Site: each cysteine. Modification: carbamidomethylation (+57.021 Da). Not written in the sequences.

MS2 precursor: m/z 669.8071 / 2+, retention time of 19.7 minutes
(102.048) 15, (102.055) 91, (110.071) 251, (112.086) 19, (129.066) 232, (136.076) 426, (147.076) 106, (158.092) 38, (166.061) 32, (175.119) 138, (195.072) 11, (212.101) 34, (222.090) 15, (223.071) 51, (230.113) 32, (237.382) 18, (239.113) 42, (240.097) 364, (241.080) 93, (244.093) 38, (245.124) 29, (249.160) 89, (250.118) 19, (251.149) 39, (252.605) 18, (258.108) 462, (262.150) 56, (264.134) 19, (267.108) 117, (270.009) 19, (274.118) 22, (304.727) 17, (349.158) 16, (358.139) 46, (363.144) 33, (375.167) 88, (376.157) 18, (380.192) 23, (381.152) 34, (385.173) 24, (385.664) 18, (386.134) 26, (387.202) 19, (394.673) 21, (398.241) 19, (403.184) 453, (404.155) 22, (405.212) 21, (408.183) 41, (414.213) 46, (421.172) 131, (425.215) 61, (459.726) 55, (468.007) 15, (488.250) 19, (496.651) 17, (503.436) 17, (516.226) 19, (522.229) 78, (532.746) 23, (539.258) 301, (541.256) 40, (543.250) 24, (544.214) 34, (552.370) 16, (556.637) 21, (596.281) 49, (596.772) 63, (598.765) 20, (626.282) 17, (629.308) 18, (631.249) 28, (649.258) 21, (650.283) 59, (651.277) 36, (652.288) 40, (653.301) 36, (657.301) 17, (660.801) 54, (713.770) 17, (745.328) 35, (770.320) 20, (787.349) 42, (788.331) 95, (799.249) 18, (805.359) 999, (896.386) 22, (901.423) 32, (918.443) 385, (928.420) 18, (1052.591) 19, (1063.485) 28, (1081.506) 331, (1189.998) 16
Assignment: EQYIHENYSR
Assignment confidence: 99%
Chemical formula: C58H83N17O20; Precursor mass error: -0.3 ppm; Share of listed intensity explained: 80%; Bond coverage: 7 of 9; Order taken from the database: E1-Q2, H5-E6
Fragment matches:
| m/z | ion |
|---|---|
| 175.119 | y1 +R |
| 262.150 | y2 +S |
| 425.215 | y3 +Y |
| 539.258 | y4 +N |
| 805.359 | y6 +HE |
| 403.184 | y6^2 |
| 918.443 | y7 +I |
| 459.726 | y7^2 |
| 1081.506 | y8 +Y |
| 541.256 | y8^2 |
| 258.108 | b2 +EQ |
| 421.172 | b3 +Y |
| 158.092 | y1-NH3 |
| 245.124 | y2-NH3 |
| 408.183 | y3-NH3 |
| 522.229 | y4-NH3 |
| 650.283 | y5-H2O |
| 651.277 | y5-NH3 |
| 787.349 | y6-H2O |
| 788.331 | y6-NH3 |
| 394.673 | y6-NH3^2 |
| 901.423 | y7-NH3 |
| 532.746 | y8-NH3^2 |
| 596.281 | y9-H2O^2 |
| 596.772 | y9-NH3^2 |
| 240.097 | b2-H2O |
| 241.080 | b2-NH3 |
| 653.301 | b5-H2O |
| 896.386 | b7-H2O |
| 102.055 | a1 |
| 230.113 | a2 |
| 660.801 | parent-H2O^2 |
| 239.113 | internal-HE-CO |
| 244.093 | internal-EN |
| 251.149 | internal-IH |
| 267.108 | internal-HE |
| 363.144 | internal-HEN-H2O |
| 380.192 | internal-IHE |
| 381.152 | internal-HEN |
| 405.212 | internal-QYI |
| 414.213 | internal-YIH |
| 544.214 | internal-HENY |
| 110.071 | immonium H |
| 112.086 | immonium R-NH3 |
| 136.076 | immonium Y |

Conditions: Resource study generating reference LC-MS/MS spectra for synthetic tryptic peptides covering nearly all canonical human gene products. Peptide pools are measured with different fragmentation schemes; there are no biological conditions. The data were collected using HCD fragmentation. These are synthetic peptides, not a digest.